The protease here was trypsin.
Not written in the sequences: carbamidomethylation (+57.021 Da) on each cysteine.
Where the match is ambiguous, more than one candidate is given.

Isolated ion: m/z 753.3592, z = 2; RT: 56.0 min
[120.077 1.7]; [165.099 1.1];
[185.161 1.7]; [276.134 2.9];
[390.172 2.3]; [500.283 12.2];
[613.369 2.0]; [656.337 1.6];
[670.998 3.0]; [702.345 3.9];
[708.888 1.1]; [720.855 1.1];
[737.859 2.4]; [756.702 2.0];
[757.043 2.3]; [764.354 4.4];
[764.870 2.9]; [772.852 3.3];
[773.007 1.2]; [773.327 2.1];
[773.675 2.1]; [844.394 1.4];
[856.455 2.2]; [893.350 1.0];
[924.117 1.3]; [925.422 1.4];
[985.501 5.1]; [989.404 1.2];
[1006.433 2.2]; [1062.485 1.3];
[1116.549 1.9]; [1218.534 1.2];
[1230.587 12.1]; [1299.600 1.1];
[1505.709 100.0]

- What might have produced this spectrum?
  FQNMENEIPDIR
Estimated confidence: 99%

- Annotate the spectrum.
  500.283 is y4, 613.369 is y5, 856.455 is y7, 985.501 is y8, 1116.549 is y9, 1230.587 is y10, 276.134 is b2, 390.172 is b3, 893.350 is b7, 1006.433 is b8, 1218.534 is b10, 989.404 is b8-NH3, 1505.709 is prec

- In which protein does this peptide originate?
  Aminopeptidase (CPM_1932, A0A1R4A9T7), residues 628 to 639 (not unique: other genes encoding it, 1).

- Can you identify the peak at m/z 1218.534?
  mz=1218.534; ion=b10; description=the first 10 residues (FQNMENEIPD), charge 1+